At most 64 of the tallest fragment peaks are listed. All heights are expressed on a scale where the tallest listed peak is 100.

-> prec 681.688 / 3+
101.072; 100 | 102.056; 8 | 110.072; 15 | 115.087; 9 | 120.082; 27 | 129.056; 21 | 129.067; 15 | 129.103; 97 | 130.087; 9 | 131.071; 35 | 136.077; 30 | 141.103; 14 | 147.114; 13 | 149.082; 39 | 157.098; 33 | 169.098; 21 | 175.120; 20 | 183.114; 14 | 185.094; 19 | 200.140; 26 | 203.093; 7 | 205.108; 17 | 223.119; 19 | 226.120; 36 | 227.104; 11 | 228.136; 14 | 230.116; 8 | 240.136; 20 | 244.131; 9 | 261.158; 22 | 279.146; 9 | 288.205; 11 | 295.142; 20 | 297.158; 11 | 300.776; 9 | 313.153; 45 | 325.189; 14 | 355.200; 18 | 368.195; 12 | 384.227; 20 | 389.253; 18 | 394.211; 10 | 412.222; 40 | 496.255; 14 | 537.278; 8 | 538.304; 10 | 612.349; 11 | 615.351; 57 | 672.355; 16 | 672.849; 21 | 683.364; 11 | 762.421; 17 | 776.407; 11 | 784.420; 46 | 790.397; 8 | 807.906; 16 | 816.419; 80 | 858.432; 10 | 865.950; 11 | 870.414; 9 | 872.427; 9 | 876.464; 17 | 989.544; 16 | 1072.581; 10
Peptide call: SPQVPAAQQM[Oxidation]LNFPEKNK (confident, 99%)
Mods: oxidation on M10
Molecular formula: C89H143N25O28S
Theoretical neutral mass: 2042.0255 Da
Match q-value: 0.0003
Protein match: SWI/SNF complex subunit SMARCC1 (SMARCC1, Q92922)
Protein positions: 573-590
Taxon: Homo sapiens
Measured neutral mass: 2042.042 Da
Ion assignments: y1 = 147.11 | y2 = 261.16 | y3 = 389.25 | y5 = 615.35 | y6 = 762.42 | y7 = 876.46 | y8 = 989.54 | y14 2+ = 816.42 | y15 2+ = 865.95 | b2 = 185.09 | b3 = 313.15 | b4 = 412.22 | y1-H2O = 129.10 | y1-NH3 = 130.09 | y2-NH3 = 244.13 | y9-CH4SO = 1072.58 | y14-CH4SO 2+ = 784.42 | y14-NH3 2+ = 807.91 | b3-H2O = 295.14 | b4-H2O = 394.21 | a2 = 157.10 | a4 = 384.23 | internal PAA = 240.14 | internal PQV = 325.19 | internal PEK = 355.20 | internal PAAQ = 368.20 | internal PAAQQ = 496.26 | Q immonium = 101.07 | E immonium = 102.06 | F immonium = 120.08

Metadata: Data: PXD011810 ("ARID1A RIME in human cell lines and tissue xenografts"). Sample source (organism): Homo sapiens. Experimental condition: treatment: BRG1 immunoprecipitation; extract: chromatin-bound proteins (RIME); method: Q Exactive HF, data-dependent MS2, label-free. The proteins were cleaved with trypsin. The peptide ions were fragmented by HCD.